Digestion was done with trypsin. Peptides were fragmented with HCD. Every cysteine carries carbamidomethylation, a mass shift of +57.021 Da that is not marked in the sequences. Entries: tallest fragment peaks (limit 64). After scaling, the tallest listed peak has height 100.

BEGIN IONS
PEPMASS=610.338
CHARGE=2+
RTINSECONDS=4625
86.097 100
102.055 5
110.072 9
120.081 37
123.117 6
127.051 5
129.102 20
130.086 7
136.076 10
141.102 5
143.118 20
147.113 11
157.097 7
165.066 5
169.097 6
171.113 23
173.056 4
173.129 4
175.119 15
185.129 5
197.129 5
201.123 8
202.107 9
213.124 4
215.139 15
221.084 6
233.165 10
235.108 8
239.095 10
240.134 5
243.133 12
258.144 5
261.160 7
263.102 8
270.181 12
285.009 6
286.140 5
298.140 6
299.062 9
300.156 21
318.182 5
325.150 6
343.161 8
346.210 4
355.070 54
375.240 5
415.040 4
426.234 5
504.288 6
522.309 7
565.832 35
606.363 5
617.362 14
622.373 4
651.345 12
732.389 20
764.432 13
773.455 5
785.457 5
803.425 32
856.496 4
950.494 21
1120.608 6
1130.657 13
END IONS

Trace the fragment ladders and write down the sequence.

The neutral mass of the precursor (m/z 610.338, 2+) is 1218.661 Da.

y ions, from the C-terminus, starting at water plus a proton (19.018):
y1 175.119: +156.101 = R
y ion 617.362: +442.243 = a gap of unknown composition
y ion 732.389: +115.027 = D
y ion 803.425: +71.036 = A
y ion 950.494: +147.069 = F
y ion 1120.608: +170.114 = possibly A + V, or G + L/I (order not shown)
MH+ - last y ion: 99.06 = V

The b ions, taken from the N-terminus, build up from a proton (1.007):
b ion 157.097: +156.090 = possibly R, or G + V (order not shown)
b ion 270.181: +113.084 = L/I

The complement of y 1120.608 lies 57.03 from b 157.097: G

That gives VGLFAD[442.243]R; these steps do not settle the rest. Read L as L or I.

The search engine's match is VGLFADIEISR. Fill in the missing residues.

442.243: IEIS, 442.243 by calculation
Peptide mass: 1218.661 Da (calculated).

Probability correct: 99%
Fragment annotation:
  86.097 immonium L/I
  102.055 immonium E
  120.081 immonium F
  129.102 a(2)+
  157.097 b(2)+
  175.119 y(1)+
  270.181 b(3)+
  300.156 internal-ADI
  318.182 internal-GLF
  617.362 y(5)+
  732.389 y(6)+
  803.425 y(7)+
  950.494 y(8)+
  1120.608 y(10)+